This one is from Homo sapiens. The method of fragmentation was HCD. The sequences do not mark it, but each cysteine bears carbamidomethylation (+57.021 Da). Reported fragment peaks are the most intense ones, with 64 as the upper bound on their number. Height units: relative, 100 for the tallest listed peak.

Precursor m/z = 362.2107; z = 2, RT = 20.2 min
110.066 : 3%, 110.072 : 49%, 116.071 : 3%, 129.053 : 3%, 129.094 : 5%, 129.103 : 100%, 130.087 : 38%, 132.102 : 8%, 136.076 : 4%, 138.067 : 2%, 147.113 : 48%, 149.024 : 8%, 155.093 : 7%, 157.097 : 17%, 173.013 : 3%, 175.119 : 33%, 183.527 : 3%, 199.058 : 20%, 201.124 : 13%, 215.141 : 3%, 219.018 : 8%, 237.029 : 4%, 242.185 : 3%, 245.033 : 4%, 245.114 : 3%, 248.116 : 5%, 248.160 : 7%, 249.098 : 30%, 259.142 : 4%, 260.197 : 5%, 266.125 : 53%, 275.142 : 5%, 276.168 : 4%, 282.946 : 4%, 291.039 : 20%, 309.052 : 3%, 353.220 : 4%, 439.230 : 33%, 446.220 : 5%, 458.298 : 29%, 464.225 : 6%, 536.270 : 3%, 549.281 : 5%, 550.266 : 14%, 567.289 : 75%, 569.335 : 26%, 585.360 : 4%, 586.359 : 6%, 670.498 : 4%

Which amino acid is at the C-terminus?
Lysine (K).

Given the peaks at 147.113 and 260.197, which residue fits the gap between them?
Subtraction gives 113.084, which matches the residue mass of leucine or isoleucine (L/I) (113.084).

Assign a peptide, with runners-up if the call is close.
HQPTLK
Chance of being right: 0.95

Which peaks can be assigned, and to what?
110.07 (imm H) | 129.10 (y1-18) | 130.09 (y1-17) | 147.11 (y1) | 215.14 (int TL) | 242.19 (y2-18) | 248.12 (b2-18) | 249.10 (b2-17) | 260.20 (y2) | 266.13 (b2) | 446.22 (b4-18) | 458.30 (y4) | 464.23 (b4) | 569.34 (y5-17) | 586.36 (y5)